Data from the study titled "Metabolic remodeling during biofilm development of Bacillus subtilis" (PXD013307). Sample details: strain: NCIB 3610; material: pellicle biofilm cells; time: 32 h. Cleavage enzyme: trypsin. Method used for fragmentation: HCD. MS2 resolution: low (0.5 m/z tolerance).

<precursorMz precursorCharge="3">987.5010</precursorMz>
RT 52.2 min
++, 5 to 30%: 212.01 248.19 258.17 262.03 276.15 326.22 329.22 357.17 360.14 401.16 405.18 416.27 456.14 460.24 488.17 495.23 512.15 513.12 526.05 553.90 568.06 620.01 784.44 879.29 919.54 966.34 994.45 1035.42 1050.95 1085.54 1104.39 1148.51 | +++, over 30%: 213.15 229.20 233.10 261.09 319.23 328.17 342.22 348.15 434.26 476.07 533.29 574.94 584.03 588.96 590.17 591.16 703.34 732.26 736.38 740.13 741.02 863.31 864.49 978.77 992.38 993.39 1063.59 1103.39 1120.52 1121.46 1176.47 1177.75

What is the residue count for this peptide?
Length: 29 residues.

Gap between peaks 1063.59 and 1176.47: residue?
A residue mass of 113.08, that of leucine or isoleucine (L/I), matches the observed gap of 112.88.

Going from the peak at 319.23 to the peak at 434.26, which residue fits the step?
The interval measures 115.03 and matches aspartate (D), residue mass 115.03.

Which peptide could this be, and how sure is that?
VLDIGAGAGHTALAFSPYVQEC(cam)IGVDATK (prob. 0.99)

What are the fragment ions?
y2 at 248.19, y3 at 319.23, y4 at 434.26, y5 at 533.29, y6 at 590.17, y7 at 703.34, y8 at 863.31, y10 at 1120.52, b2 at 213.15, b3 at 328.17, b12 at 1063.59, b13 at 1176.47, b13^2 at 588.96, a13 at 1148.51, y20^3 or b9-18 at 736.38, y9 or b11 at 992.38, y19^2 or a12 at 1035.42, y6+i at 591.16, y8+i at 864.49, y10+i at 1121.46

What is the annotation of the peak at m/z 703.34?
That peak, m/z 703.34, is y7: the last 7 residues (IGVDATK), charge 1+.

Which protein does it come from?
Uncharacterized methyltransferase YcgJ (ycgJ, O31474), residues 41 to 69.

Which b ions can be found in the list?
b2, b3, b12 and b13.